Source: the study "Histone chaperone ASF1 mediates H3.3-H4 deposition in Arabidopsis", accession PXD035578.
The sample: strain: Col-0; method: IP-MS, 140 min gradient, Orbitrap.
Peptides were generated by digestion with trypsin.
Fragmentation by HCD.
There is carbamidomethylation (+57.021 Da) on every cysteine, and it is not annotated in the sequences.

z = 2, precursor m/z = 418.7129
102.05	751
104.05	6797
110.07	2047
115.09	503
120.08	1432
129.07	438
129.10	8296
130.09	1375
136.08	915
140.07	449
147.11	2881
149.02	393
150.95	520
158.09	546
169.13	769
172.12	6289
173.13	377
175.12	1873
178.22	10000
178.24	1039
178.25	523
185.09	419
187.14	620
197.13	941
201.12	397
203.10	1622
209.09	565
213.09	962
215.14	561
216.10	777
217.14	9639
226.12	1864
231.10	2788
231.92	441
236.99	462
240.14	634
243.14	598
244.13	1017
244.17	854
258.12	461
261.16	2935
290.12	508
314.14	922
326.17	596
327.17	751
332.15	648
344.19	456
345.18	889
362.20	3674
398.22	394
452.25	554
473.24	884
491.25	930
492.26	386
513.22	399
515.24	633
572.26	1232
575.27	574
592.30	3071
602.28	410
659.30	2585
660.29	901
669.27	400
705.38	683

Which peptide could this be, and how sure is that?
MLTETNK (prob. 99%)

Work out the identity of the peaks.
a2 217.14
y1-H2O 129.10
immonium M 104.05
y3 362.20
y5 592.30
y2 261.16
y1 147.11
y1-NH3 130.09
y2-NH3 244.13
y4 491.25
internal TET-H2O 314.14
y3-NH3 345.18
y4-H2O 473.24
immonium E 102.05
y6 705.38
internal TET 332.15
y2-H2O 243.14
y5-NH3 575.27
y3-H2O 344.19

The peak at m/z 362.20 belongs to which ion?
That peak, m/z 362.20, is y3: the last 3 residues (TNK), charge 1+.